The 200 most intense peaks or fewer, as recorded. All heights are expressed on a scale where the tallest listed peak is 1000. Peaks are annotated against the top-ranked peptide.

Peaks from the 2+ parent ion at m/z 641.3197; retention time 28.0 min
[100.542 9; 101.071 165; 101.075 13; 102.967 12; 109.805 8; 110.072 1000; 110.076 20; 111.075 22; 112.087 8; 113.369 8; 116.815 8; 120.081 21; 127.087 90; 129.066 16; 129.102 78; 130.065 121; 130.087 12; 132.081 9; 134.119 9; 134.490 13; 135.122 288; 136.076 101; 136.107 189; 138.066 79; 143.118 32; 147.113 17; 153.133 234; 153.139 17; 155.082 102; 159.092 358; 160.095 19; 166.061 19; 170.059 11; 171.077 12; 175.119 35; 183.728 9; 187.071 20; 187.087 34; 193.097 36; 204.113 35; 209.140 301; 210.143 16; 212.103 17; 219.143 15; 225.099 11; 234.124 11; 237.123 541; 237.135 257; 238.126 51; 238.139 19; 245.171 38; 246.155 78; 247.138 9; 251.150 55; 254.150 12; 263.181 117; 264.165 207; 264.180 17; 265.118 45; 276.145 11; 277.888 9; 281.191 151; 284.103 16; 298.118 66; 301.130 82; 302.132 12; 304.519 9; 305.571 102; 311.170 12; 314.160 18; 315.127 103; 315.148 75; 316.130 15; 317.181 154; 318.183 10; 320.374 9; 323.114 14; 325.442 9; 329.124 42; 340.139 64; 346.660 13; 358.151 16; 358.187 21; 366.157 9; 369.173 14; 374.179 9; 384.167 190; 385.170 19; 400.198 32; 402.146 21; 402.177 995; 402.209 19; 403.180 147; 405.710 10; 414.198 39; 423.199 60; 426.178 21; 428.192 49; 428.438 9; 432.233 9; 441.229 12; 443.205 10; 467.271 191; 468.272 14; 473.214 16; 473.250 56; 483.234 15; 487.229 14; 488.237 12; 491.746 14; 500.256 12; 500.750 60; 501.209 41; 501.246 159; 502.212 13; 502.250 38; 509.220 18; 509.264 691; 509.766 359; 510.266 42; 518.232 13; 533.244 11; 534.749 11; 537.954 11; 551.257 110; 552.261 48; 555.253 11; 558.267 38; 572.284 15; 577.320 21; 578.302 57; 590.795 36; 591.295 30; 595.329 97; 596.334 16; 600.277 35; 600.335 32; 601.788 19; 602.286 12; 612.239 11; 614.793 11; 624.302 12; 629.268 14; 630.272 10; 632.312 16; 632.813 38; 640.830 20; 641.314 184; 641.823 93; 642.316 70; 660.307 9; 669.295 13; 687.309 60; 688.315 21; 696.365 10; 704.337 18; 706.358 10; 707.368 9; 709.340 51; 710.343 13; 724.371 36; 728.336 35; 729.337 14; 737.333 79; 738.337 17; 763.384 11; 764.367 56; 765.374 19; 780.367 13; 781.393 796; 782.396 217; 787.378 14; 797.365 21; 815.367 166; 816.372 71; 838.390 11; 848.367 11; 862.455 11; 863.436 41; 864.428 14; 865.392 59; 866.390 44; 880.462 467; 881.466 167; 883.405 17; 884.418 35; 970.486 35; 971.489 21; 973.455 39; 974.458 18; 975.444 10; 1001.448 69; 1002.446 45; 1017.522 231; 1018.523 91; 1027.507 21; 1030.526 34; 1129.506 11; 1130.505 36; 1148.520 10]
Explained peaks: 101.071 imm Q; 110.072 imm H; 111.075 imm H isotope; 135.122 y1-H2O; 136.076 imm Y; 136.107 y1-NH3; 153.133 y1; 159.092 imm W; 160.095 imm W isotope; 187.071 GE internal; 209.140 HV-CO internal; 210.143 HV-CO internal isotope; 237.123 a2; 237.135 HV internal; 238.126 a2 isotope; 238.139 HV internal isotope; 263.181 y2-H2O; 264.165 y2-NH3; 264.180 y2-H2O isotope; 265.118 b2; 281.191 y2; 301.130 YH internal; 302.132 YH internal isotope; 315.127 GEQ internal; 315.148 QW internal; 316.130 GEQ internal isotope; 374.179 a3; 384.167 b3-H2O; 385.170 b3-H2O isotope; 400.198 YHV internal; 402.177 b3; 403.180 b3 isotope; 414.198 VGEQ internal; 423.199 HVGE internal; 443.205 QWQ internal; 467.271 y3; 468.272 y3 isotope; 473.250 a4; 483.234 b4-H2O; 500.256 y8-H2O++; 500.750 y8-NH3++; 501.209 GEQW internal; 501.246 b4; 502.212 GEQW internal isotope; 502.250 b4 isotope; 509.264 y8++; 509.766 y8++ isotope; 510.266 y8++ 2nd isotope; 558.267 b5; 577.320 y4-H2O; 578.302 y4-NH3; 590.795 y9++; 591.295 y9++ isotope; 595.329 y4; 596.334 y4 isotope; 632.312 p-H2O++; 632.813 p-NH3++; 641.314 p++; 641.823 p++ isotope; 642.316 p++ 2nd isotope; 669.295 b6-H2O; 687.309 b6; 688.315 b6 isotope; 706.358 y5-H2O; 707.368 y5-H2O isotope; 724.371 y5; 763.384 y6-H2O; 764.367 y6-NH3; 765.374 y6-NH3 isotope; 781.393 y6; 782.396 y6 isotope; 787.378 a7; 797.365 b7-H2O; 815.367 b7; 816.372 b7 isotope; 862.455 y7-H2O; 863.436 y7-NH3; 864.428 y7-NH3 isotope; 880.462 y7; 881.466 y7 isotope; 973.455 a8; 974.458 a8 isotope; 1001.448 b8; 1002.446 b8 isotope; 1017.522 y8; 1018.523 y8 isotope; 1129.506 b9
What it could be: {"TYHVGEQWQK[Label:13C(6)]": "99%"}
Mods: a heavy SILAC label on K10
Formula: C52[13C]6H82N16O17
Calculated mass: 1280.6245 Da
Precursor error: +0.3 ppm
Bonds covered: 9 of 9
Taxon: Mus musculus
Observed mass: 1280.625 Da
Residues whose order the peaks leave open: none

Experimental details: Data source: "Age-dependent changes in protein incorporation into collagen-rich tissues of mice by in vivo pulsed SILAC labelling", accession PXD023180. The material is from Mus musculus. Sample conditions: treatment: pulsed SILAC heavy lysine diet. The digest was prepared with trypsin. Tandem mass spectra were obtained by HCD.